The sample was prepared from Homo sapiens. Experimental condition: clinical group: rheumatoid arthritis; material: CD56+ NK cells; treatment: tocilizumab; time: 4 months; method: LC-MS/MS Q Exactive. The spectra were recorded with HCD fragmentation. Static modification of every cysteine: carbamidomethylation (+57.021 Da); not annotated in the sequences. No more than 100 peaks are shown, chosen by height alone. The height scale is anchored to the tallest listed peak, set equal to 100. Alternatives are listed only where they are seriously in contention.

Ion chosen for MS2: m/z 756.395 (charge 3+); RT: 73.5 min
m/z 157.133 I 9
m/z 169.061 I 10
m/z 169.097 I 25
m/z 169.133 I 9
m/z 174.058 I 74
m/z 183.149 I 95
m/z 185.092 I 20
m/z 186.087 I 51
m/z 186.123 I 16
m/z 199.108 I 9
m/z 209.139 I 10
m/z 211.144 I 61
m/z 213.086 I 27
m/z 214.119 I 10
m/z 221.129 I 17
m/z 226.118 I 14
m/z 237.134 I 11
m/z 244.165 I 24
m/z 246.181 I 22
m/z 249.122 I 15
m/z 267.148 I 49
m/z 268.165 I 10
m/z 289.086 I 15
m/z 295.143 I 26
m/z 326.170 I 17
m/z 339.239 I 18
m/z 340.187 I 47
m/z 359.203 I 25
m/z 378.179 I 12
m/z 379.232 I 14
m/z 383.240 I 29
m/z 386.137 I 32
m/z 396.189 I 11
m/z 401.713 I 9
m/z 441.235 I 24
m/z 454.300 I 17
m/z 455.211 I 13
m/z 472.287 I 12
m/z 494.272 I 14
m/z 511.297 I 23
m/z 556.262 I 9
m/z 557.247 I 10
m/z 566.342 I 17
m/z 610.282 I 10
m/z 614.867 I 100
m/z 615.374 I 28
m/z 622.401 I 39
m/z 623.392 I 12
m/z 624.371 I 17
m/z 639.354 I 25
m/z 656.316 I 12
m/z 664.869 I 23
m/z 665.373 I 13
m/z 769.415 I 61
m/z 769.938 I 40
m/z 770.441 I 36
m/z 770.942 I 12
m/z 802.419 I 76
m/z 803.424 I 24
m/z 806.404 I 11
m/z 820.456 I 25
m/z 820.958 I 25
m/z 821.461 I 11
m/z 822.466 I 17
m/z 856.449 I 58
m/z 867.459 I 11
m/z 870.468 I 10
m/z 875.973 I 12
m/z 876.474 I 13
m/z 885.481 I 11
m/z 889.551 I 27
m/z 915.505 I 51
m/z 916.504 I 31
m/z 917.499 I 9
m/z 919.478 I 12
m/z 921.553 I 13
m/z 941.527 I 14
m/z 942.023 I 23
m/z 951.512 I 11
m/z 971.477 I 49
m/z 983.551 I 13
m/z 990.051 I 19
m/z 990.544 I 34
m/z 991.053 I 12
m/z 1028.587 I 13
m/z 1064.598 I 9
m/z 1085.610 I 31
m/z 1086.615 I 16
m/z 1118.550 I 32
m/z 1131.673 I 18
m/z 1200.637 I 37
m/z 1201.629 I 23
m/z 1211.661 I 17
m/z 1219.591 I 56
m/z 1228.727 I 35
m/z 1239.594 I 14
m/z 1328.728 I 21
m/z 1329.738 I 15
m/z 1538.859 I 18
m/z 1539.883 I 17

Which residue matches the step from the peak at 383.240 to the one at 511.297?
The step is 128.057; glutamine (Q) has residue mass 128.059 and matches it.

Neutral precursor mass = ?
It comes to 2266.163 Da, via (m/z − 1.00728) × 3.

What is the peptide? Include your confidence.
(ac)-MDPLETPIKDGILYQQHVK (confident)

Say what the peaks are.
- y2, 246.181
- y3, 383.240
- y4, 511.297
- y5, 639.354
- y6, 802.419
- y6^2, 401.713
- y7, 915.505
- y8, 1028.587
- y9, 1085.610
- y10, 1200.637
- y11, 1328.728
- y11^2, 664.869
- y13, 1538.859
- y13^2, 769.938
- y14^2, 820.456
- y16^2, 941.527
- y17^2, 990.051
- b1, 174.058
- b2, 289.086
- b3, 386.137
- b11, 1239.594
- y4-NH3, 494.272
- y15-H2O^2, 875.973
- b14-NH3^2, 806.404
- DPL internal, 326.170
- PIK internal, 339.239
- PLE internal, 340.187
- PLET internal, 441.235
- DPLE internal, 455.211
- YQQH internal, 557.247
- PIKDGI internal, 624.371
- y11^2 isotope, 665.373
- y13^2 isotope, 770.441
- y13^2 2nd isotope, 770.942
- y6 isotope, 803.424
- y14^2 isotope, 820.958
- y14^2 2nd isotope, 821.461
- y15-H2O^2 isotope, 876.474
- y7 isotope, 916.504
- y7 2nd isotope, 917.499
- y16^2 isotope, 942.023
- y9 isotope, 1086.615
- y11 isotope, 1329.738
Probable co-eluting peptide: FFTFDSPAELPSR [z=2] - b2 295.143, y3 359.203, b3 396.189, y4 472.287, y7 769.415, y8 856.449, y9 971.477, y10 1118.550, y11 1219.591